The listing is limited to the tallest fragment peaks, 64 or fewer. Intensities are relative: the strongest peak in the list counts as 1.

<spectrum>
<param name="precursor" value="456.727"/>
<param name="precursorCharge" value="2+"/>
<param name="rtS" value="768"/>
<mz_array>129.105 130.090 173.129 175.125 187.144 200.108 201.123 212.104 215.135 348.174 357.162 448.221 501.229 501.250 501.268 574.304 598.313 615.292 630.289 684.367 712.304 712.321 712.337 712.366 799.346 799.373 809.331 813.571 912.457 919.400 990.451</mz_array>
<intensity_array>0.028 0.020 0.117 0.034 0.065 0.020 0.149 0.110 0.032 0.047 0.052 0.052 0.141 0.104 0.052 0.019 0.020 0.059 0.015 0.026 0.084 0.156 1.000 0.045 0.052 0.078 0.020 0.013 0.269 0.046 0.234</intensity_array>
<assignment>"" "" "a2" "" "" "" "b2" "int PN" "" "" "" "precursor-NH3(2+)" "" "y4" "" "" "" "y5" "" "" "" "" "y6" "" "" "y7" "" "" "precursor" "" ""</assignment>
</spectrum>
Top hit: ISPNPNDR
Probability correct: 95%
Not ruled out: none
Theoretical neutral mass: 911.4461 Da; Share of listed intensity explained: 61%; Observed mass: 911.439 Da

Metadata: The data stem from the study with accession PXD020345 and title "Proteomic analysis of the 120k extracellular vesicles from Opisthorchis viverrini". The sample was prepared from Opisthorchis viverrini. Vesicles from adult fluke culture medium purified by ultracentrifugation and an iodixanol gradient; trypsin shaving, sonication cargo release, Triton/SDS membrane solubilisation; in-gel digestion (5 slices); Eksigent nanoLC C18, TripleTOF 6600, positive mode, information-dependent acquisition. Sample conditions: material: 120k extracellular vesicles from adult worm excretory/secretory products; medium: RPMI 1640 with 1% glucose; extract: surface peptides (trypsin shaving). The peptides result from digestion with trypsin. Tandem mass spectra were obtained on TripleTOF 6600.